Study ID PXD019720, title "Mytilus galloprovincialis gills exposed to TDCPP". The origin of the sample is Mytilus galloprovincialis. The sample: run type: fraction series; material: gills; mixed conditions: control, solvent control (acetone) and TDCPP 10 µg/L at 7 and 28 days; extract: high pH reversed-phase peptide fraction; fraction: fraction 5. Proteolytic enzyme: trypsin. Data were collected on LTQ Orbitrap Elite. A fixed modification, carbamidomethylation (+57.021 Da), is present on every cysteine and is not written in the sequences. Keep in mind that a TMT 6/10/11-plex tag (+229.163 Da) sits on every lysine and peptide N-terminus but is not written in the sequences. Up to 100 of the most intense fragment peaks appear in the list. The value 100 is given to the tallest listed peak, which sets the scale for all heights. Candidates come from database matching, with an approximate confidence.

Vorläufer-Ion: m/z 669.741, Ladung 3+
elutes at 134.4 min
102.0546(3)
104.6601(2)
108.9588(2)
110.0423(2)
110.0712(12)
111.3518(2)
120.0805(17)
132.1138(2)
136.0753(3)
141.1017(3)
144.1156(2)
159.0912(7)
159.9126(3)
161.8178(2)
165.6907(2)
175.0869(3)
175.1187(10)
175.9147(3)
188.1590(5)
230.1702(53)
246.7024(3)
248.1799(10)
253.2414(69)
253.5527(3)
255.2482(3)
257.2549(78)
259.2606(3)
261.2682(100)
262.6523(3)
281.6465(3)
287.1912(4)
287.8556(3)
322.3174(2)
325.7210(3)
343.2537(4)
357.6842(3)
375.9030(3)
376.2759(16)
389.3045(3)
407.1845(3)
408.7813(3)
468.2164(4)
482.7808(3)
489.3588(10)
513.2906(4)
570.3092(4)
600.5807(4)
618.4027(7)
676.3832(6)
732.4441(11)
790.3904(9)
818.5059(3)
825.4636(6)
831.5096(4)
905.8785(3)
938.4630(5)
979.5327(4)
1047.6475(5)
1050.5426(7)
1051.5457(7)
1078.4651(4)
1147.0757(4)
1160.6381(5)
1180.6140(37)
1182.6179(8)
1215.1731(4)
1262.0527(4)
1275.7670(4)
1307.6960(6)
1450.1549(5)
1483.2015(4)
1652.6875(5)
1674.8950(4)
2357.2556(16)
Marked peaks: 102.0546 [immonium E], 120.0805 [immonium F], 230.1702 [whole tag], 343.2537 [b1], 376.2759 [y1], 489.3588 [y2], 618.4027 [y3], 732.4441 [y4], 831.5096 [y5], 1047.6475 [b5], 1160.6381 [y8], 1275.7670 [b7], 1307.6960 [y9]
Suggested sequence: LKFEAEVNELK (good, 90%)
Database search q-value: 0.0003
Measured neutral mass: 2006.201 Da
Order taken from the database: E4-A5